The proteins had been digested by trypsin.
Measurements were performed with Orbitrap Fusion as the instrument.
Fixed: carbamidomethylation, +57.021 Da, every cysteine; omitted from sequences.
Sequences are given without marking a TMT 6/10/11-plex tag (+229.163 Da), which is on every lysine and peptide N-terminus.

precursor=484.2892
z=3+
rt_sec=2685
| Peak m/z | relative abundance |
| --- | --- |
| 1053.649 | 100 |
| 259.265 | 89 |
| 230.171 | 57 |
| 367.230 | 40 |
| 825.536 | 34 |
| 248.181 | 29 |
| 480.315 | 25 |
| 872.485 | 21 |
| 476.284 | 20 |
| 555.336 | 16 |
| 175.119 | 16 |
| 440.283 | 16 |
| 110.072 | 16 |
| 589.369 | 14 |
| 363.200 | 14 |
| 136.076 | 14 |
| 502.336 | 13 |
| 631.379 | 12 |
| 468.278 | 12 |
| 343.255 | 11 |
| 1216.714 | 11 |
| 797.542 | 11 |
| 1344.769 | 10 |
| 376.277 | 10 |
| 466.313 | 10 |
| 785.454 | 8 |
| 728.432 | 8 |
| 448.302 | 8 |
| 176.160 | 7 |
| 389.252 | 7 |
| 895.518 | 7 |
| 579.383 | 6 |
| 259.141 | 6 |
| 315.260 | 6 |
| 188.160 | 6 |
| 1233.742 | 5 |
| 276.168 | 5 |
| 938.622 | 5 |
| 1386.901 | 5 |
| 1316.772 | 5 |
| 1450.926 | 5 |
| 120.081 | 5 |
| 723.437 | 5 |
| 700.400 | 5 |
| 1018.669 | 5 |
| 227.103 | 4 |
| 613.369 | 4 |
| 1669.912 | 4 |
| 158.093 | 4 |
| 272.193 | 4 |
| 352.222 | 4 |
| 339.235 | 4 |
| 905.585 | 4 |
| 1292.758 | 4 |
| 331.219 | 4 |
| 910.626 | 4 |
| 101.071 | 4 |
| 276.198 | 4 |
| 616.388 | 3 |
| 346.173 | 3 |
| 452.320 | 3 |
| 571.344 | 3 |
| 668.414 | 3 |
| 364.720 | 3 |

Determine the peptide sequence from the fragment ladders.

The 3+ precursor at m/z 484.2892 corresponds to a neutral mass of 1449.846 Da.

Beginning at water plus a proton (19.018), read the y ions from the C-terminus:
y1 175.119: +156.101 = R
y2 276.168: +101.049 = T
y3 389.252: +113.084 = L/I
y4 502.336: +113.084 = L/I
y5 631.379: +129.043 = E
y6 728.432: +97.053 = P
y7 785.454: +57.022 = G
y8 872.485: +87.031 = S
Last y ion to whole peptide (MH+): 578.37 = a gap, left open

Start at 1.007 (a proton) and follow the b series from the N-terminus:
b1 367.230: +366.223 = H with the terminal +229.16
b2 480.315: +113.085 = L/I
b3 579.383: +99.068 = V
b5 723.437: +144.054 = a mass that would fit G + S

Peptide match HLVSGPEIITR; calc. mass 1449.851 Da. The masses do not tell L from I, so that choice is not read from the ladders.

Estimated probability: 99%
Explained peaks:
ion	m/z
Imm-H	110.072
y1-NH3	158.093
y1	175.119
whole tag	230.171
y2-NH3	259.141
y2	276.168
a1	339.235
y6++	364.720
b1	367.230
y3	389.252
a2	452.320
b2	480.315
y4	502.336
b3	579.383
y5-H2O	613.369
y5	631.379
b5	723.437
y6	728.432
y7	785.454
y8	872.485